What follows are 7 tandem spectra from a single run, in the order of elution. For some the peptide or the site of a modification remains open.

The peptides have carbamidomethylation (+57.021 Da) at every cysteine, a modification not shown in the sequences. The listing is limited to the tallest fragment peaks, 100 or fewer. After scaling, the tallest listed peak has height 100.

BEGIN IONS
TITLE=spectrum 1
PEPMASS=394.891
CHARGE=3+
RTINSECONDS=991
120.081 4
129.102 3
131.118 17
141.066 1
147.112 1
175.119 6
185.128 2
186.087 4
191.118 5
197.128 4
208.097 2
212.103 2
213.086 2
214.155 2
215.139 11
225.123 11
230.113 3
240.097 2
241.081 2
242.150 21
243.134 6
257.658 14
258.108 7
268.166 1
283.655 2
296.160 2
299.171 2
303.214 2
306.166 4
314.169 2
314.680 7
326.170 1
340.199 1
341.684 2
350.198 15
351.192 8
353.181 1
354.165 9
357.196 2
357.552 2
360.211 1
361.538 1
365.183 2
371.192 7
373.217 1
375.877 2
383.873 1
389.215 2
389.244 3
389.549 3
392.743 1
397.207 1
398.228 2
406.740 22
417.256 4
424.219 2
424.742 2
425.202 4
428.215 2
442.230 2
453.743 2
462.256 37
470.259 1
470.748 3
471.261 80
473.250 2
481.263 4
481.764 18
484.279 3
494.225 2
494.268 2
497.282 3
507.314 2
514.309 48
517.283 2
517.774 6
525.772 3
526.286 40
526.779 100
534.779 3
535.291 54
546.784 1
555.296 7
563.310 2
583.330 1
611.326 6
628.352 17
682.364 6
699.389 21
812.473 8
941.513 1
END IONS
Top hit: IQELANPNKR
Reliability: almost certain, 99%
Modified residues: none; Backbone bonds with an ion: 9 of 9
Ion assignments:
y_9-NH3^2 526.779
y_8^2 471.261
y_9^2 535.291
y_4 514.309
y_9-H2O^2 526.286
y_8-H2O^2 462.256
y_7^2 406.740
b_2 242.150
y_6 699.389
y_5 628.352
y_6^2 350.198
y_4^2 257.658
b_2-NH3 225.123
int. EL-CO 215.139
b_3-NH3 354.165
y_7 812.473
y_5^2 314.680
b_3 371.192
int. QE 258.108
y_1 175.119
int. EL 243.134
y_5-NH3 611.326
y_6-NH3 682.364
y_3 417.256
int. AN 186.087
y_5-NH3^2 306.166
precursor-NH3^3 isotope 389.549
int. QE-CO 230.113
y_4-NH3 497.282
b_4 484.279
int. ELA 314.169
y_6-NH3^2 341.684
y_2 303.214
precursor-NH3^3 389.215
a_2 214.155
int. QELA 442.230
int. QE-H2O 240.097
y_9^3 357.196
int. ELA-H2O 296.160
int. LAN 299.171
y_7-NH3^2 398.228
int. NP 212.103
int. ELAN 428.215
int. LA 185.128
int. PNK 340.199
y_8 941.513
b_3-H2O 353.181

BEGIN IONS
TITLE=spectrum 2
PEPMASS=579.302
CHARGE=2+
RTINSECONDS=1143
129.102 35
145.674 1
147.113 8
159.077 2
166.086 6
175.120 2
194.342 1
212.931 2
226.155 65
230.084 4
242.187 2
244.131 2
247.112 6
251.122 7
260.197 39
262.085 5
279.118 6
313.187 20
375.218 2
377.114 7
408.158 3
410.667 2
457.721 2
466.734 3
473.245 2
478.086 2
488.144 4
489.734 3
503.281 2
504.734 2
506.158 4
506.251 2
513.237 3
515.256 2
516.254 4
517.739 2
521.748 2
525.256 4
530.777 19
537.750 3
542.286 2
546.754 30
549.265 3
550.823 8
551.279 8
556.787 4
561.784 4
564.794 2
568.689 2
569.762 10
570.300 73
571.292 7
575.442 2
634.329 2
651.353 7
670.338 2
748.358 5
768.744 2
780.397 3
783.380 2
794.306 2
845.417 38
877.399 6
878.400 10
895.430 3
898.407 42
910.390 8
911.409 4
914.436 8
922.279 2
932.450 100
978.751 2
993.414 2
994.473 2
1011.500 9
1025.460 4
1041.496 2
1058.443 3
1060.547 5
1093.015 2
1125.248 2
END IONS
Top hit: PKSPNMQDLK
Reliability: almost certain, 99%
Modified residues: none; Backbone bonds with an ion: 9 of 9
Ion assignments:
y_8 932.450
precursor-H2O^2 570.300
b_2 226.155
b_8 898.407
y_2 260.197
y_7 845.417
y_1-H2O 129.102
b_3 313.187
y_9^2 530.777
b_9 1011.500
y_8-H2O 914.436
y_1 147.113
y_6 748.358
y_9 1060.547
y_8^2 466.734
y_4 503.281
y_8-H2O^2 457.721
y_2-H2O 242.187
b_9^2 506.251
y_5 634.329
b_7 783.380
b_9-NH3 994.473

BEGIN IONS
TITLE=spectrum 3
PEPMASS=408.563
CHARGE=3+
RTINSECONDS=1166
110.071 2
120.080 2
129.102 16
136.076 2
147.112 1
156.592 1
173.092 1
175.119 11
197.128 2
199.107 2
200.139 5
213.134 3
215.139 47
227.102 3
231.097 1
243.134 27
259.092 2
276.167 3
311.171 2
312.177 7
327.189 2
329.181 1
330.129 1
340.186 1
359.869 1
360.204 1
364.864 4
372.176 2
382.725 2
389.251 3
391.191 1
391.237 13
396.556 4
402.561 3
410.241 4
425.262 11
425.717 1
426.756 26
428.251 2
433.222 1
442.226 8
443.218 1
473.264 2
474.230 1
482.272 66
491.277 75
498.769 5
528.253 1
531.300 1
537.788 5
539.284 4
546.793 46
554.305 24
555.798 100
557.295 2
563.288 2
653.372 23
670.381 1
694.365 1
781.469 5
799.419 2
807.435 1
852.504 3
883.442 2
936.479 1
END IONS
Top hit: LEEAKVELHR
Reliability: almost certain, 99%
Modified residues: none; Backbone bonds with an ion: 9 of 9
Ion assignments:
y_9^2 555.798
y_8^2 491.277
y_8-H2O^2 482.272
a_2 215.139
y_9-H2O^2 546.793
b_2 243.134
y_7^2 426.756
y_4 554.305
y_5 653.372
y_6^2 391.237
y_1 175.119
y_3 425.262
y_2 312.177
int. AK 200.139
y_6 781.469
y_7 852.504
y_3^2 213.134
precursor-H2O^3 402.561
int. EE 259.092
int. EAKV 428.251
imm H 110.071
y_6-NH3^2 382.725
b_3 372.176
b_7 799.419
int. EAK-H2O 311.171
y_5^2 327.189
int. EE-CO 231.097
y_2^2 156.592
int. EEA 330.129
int. EAK 329.181
b_6 670.381
b_4 443.218

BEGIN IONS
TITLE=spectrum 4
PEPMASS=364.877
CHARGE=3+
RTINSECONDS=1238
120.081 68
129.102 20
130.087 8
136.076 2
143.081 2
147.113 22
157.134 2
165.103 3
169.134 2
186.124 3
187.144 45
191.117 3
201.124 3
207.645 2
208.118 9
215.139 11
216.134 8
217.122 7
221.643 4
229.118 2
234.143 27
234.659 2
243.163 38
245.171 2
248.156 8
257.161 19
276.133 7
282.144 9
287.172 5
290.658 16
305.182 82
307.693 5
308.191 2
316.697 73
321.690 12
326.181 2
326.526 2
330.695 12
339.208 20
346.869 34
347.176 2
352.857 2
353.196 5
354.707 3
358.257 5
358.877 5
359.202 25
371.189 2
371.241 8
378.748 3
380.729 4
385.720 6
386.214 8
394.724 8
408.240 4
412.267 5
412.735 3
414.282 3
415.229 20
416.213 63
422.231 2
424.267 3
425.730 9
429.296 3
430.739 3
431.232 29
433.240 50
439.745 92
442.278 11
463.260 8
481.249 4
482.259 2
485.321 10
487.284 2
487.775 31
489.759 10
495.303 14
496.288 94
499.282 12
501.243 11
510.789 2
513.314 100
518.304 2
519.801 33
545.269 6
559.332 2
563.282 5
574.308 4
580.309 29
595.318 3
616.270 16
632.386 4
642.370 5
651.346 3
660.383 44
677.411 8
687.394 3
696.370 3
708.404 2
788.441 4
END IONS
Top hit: TLRAAFQASK
Reliability: almost certain, 99%
Modified residues: none; Backbone bonds with an ion: 9 of 9
Ion assignments:
b_5 513.314
y_9^2 496.288
y_8^2 439.745
y_3 305.182
imm F 120.081
y_4-NH3 416.213
y_4 433.240
a_2 187.144
b_6 660.383
y_9-NH3^2 487.775
y_8-NH3^2 431.232
y_5 580.309
y_2 234.143
precursor-NH3^3 359.202
y_1 147.113
y_4-H2O 415.229
y_1-H2O 129.102
b_5^2 257.161
y_5^2 290.658
b_5-H2O 495.303
b_6-H2O^2 321.690
b_6^2 330.695
b_2 215.139
b_4 442.278
a_5 485.321
y_4-H2O^2 208.118
y_5-NH3^2 282.144
b_7-NH3^2 386.214
y_2-H2O 216.134
y_1-NH3 130.087
b_7^2 394.724
b_5-H2O^2 248.156
b_3 371.241
int. FQ 276.133
y_4^2 217.122
b_7-H2O^2 385.720
precursor-H2O^3 358.877
y_3-H2O 287.172
int. LRAA 412.267
b_6-H2O 642.370
y_5-NH3 563.282
a_6 632.386
b_7 788.441
b_4^2 221.643
b_4-H2O 424.267
b_3^2 186.124
y_6 651.346
y_8-H2O^2 430.739
a_4 414.282
y_9-H2O^2 487.284
int. AA 143.081

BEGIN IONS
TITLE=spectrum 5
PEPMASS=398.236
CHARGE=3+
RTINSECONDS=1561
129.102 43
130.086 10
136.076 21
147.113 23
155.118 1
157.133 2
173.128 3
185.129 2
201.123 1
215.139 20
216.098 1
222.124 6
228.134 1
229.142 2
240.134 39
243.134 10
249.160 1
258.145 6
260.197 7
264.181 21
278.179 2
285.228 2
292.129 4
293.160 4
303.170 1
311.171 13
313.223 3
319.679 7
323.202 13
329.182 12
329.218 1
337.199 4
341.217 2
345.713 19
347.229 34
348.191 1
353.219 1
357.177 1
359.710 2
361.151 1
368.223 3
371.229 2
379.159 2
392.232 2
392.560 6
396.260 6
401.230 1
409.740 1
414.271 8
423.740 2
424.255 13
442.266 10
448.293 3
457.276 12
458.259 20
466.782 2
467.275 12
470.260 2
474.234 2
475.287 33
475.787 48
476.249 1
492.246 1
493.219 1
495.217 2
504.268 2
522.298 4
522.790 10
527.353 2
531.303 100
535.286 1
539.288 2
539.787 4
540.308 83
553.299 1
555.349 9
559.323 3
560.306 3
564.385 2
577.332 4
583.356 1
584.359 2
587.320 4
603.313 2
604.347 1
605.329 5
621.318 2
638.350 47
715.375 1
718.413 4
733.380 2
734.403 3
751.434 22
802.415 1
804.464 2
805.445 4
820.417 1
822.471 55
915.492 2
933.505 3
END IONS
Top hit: IEKALYQSLK
Reliability: almost certain, 99%
Modified residues: none; Backbone bonds with an ion: 9 of 9
Ion assignments:
y_9-H2O^2 531.303
y_9^2 540.308
y_7 822.471
y_8^2 475.787
y_5 638.350
y_1-H2O 129.102
int. EK-H2O 240.134
y_3 347.229
y_4 475.287
y_1 147.113
y_6 751.434
imm Y 136.076
y_4-NH3 458.259
a_2 215.139
int. EKA-H2O 311.171
b_4-H2O 424.255
y_8-NH3^2 467.275
y_4-H2O 457.276
int. EKA 329.182
b_4 442.266
b_2 243.134
y_1-NH3 130.086
b_5 555.349
a_4 414.271
y_2 260.197
y_5^2 319.679
precursor-NH3^3 392.560
int. EK 258.145
y_7-NH3 805.445
b_6 718.413
int. YQ 292.129
b_8 933.505
y_6-NH3 734.403
int. SL-CO 173.128
int. KAL 313.223
b_6^2 359.710
b_8-H2O 915.492
int. AL-CO 157.133
y_7-H2O 804.464
b_7^2 423.740
int. AL 185.129
b_5^2 278.179
precursor-H2O^3 392.232
y_4-H2O^2 229.142
a_5 527.353
b_3 371.229
y_5-NH3 621.318
int. YQS 379.159
y_8-H2O^2 466.782
int. QS 216.098
int. SL 201.123
int. YQS-H2O 361.151
b_3-H2O 353.219
int. ALYQ 476.249
y_3-H2O 329.218
int. ALY 348.191
int. LYQS 492.246

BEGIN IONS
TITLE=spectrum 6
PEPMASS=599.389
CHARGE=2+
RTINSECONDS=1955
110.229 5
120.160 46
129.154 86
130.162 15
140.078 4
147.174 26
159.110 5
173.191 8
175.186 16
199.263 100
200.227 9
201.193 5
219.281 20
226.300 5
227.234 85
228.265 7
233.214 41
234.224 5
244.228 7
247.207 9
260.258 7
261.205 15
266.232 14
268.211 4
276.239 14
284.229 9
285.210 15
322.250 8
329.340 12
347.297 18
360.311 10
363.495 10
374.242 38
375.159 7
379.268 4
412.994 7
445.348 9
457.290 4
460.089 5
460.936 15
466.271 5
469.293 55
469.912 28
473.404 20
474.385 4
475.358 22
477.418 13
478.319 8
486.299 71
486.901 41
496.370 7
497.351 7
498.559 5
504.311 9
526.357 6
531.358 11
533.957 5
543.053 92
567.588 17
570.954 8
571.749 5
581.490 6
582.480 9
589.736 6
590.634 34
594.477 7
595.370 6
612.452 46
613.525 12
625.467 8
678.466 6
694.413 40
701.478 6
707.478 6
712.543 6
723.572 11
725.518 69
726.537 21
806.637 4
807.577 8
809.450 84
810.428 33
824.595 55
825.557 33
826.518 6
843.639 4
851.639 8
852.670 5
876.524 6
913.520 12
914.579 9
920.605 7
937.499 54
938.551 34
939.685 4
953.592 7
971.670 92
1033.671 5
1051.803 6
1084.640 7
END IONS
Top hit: LLFVIHKSLK
Reliability: about even, 60%
Ion assignments:
y_8^2 486.299
b_3 374.242
y_8-H2O 953.592
b_9-H2O 1033.671

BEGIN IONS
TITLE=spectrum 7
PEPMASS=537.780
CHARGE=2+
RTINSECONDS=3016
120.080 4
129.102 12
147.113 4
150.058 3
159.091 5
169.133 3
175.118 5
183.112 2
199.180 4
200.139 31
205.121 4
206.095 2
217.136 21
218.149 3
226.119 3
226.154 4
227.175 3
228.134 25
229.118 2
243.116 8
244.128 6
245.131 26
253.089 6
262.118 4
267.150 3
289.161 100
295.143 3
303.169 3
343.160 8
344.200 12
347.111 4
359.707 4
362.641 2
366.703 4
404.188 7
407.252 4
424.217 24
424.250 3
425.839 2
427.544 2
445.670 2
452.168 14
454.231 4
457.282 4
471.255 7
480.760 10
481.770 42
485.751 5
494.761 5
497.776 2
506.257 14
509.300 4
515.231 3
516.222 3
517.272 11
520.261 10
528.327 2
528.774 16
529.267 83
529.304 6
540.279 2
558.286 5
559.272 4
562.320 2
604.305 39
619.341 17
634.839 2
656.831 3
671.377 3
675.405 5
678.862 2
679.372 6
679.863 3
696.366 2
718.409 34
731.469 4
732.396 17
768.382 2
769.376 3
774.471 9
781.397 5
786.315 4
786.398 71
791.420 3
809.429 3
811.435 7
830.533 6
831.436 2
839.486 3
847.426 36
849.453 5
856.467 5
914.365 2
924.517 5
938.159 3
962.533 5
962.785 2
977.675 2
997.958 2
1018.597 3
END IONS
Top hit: NLDKSIDNR
Reliability: almost certain, 99%
Modified residues: none; Backbone bonds with an ion: 8 of 8
Ion assignments:
y_2 289.161
precursor-NH3^2 529.267
b_7 786.398
y_5 604.305
y_7 847.426
a_2 200.139
b_2 228.134
y_7^2 424.217
y_6 732.396
precursor-H2O^2 528.774
y_4 517.272
y_8^2 480.760
b_3 343.160
b_4 471.255
y_3 404.188
int. DK 244.128
b_5 558.286
y_1 175.118
y_6^2 366.703
b_4-NH3 454.231
b_7-NH3 769.376
b_6 671.377
b_7-H2O 768.382
b_5-H2O 540.279
int. LD 229.118

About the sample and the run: Experimental condition: run type: standard. Peptide fragmentation: HCD. No biological sample was used; the peptides were synthesised.